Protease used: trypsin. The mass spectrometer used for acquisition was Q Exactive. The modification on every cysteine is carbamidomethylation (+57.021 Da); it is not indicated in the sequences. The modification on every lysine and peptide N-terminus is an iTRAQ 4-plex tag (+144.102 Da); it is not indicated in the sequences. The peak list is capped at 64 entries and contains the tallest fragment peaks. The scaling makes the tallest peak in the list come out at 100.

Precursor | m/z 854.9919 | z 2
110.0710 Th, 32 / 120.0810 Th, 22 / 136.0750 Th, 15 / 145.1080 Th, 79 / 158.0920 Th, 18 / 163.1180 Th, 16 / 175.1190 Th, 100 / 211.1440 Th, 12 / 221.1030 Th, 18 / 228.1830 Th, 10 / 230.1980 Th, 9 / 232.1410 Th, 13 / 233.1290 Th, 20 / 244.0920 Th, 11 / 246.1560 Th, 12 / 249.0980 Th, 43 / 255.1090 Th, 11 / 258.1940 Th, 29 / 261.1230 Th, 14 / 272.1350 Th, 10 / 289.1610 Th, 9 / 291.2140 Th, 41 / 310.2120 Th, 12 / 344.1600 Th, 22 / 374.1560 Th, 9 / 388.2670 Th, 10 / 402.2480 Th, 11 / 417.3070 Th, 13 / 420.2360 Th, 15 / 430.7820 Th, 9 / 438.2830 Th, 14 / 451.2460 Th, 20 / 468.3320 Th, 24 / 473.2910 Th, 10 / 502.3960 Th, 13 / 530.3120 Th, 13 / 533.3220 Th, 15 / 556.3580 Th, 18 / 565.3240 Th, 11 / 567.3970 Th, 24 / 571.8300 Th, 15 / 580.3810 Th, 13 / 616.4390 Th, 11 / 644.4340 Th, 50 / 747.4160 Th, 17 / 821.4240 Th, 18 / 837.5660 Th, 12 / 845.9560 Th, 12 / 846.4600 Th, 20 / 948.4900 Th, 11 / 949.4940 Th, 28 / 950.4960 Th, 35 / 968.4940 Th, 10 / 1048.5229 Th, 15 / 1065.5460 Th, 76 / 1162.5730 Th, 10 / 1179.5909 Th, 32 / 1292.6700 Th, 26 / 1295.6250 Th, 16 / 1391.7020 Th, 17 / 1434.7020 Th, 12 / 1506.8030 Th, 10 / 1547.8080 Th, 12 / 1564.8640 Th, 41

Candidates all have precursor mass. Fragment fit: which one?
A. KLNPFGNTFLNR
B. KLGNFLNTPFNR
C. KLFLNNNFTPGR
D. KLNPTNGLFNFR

A
Totals of matched b and y ions: 12 for A, 5 for B, 5 for C and 7 for D.

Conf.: 99%
Matched peaks: imm. F 120.08, intact tag 145.11, y1-NH3 158.09, y1 175.12, y2-NH3 272.14, y2 289.16, y3 402.25, b1 417.31, b6^2 473.29, a2 502.40, b7^2 530.31, b8-H2O^2 571.83, a3 616.44, b3 644.43, y7 821.42, y8 968.49, y9-NH3 1048.52, y9 1065.55, y10-NH3 1162.57, y10 1179.59, y11 1292.67